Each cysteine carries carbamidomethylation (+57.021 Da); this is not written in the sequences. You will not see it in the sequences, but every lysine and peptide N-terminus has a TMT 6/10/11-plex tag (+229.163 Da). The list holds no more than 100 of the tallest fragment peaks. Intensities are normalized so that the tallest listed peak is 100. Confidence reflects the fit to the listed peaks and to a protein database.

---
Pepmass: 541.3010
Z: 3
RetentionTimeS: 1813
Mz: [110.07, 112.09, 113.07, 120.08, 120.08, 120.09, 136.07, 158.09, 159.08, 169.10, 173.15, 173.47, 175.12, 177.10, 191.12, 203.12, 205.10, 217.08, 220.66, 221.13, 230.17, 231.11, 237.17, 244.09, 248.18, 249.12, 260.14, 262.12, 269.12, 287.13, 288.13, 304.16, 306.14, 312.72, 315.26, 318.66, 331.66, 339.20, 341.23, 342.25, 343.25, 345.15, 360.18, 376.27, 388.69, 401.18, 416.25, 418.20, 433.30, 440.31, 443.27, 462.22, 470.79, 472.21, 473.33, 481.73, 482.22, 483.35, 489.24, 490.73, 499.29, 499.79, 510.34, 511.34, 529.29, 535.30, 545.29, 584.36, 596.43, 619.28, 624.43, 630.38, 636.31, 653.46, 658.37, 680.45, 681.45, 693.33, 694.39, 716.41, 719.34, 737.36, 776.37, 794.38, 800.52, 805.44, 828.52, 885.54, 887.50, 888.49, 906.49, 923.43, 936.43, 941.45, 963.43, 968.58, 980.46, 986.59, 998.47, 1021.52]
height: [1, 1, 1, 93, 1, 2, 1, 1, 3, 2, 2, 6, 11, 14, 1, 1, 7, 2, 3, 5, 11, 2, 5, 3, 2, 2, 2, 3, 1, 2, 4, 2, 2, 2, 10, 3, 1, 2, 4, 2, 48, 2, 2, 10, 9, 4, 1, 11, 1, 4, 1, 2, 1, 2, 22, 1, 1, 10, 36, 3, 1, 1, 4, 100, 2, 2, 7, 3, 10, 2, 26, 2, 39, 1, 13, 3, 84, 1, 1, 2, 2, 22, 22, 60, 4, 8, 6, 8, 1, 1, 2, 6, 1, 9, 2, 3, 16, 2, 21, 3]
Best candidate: IPAIGFGTFANER (confident, 99%)
Modified residues: only the fixed ones; Elemental formula: C72[13C]4H117N18[15N]O20; Theoretical neutral mass: 1620.8827 Da; Explained intensity: 84%; From protein: NADP-dependent oxidoreductase domain-containing protein (CTHT_0031880, G0S4W2); Residues: 15-27; Taxon: Chaetomium thermophilum; Precursor neutral mass: 1620.881 Da; Residues the ladder does not order: none
Matched peaks: 112.09 immonium R-NH3 | 120.08 immonium F | 158.09 y1-NH3 | 159.08 GT internal | 169.10 PA internal | 175.12 y1 | 177.10 GF-CO internal | 205.10 GF internal | 221.13 TF-CO internal | 230.17 cleaved tag | 231.11 TF-H2O internal | 244.09 NE internal | 249.12 TF internal | 262.12 GFG internal | 287.13 y2-NH3 | 288.13 FGT-H2O internal | 304.16 y2 | 306.14 FGT internal | 315.26 a1 | 318.66 y5²⁺ | 339.20 PAIG internal | 343.25 b1 | 360.18 y6-H2O²⁺ | 388.69 y7-H2O²⁺ | 401.18 y3-NH3 | 418.20 y3 | 440.31 b2 | 462.22 y8-H2O²⁺ | 472.21 y4-NH3 | 483.35 a3 | 489.24 y4 | 490.73 y9-H2O²⁺ | 511.34 b3 | 535.30 parent-H2O³⁺ | 596.43 a4 | 619.28 y5-NH3 | 624.43 b4 | 636.31 y5 | 653.46 a5 | 681.45 b5 | 719.34 y6-H2O | 737.36 y6 | 776.37 y7-H2O | 794.38 y7 | 800.52 a6 | 828.52 b6 | 885.54 b7 | 923.43 y8-H2O | 941.45 y8 | 968.58 b8-H2O | 980.46 y9-H2O | 986.59 b8 | 998.47 y9

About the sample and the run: The sample is from Thermochaetoides thermophila. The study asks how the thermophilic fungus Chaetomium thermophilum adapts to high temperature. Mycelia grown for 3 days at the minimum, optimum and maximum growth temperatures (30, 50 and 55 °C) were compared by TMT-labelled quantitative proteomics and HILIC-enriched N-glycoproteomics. Recorded for this sample: strain: CGMCC 3.17990; material: mycelium; medium: CCM medium; time: 3 days growth; temperature: 30, 50 and 55 °C mixed in one TMT set; fraction: 7. Enzyme: trypsin. Which instrument and fragmentation? Q Exactive Plus and HCD.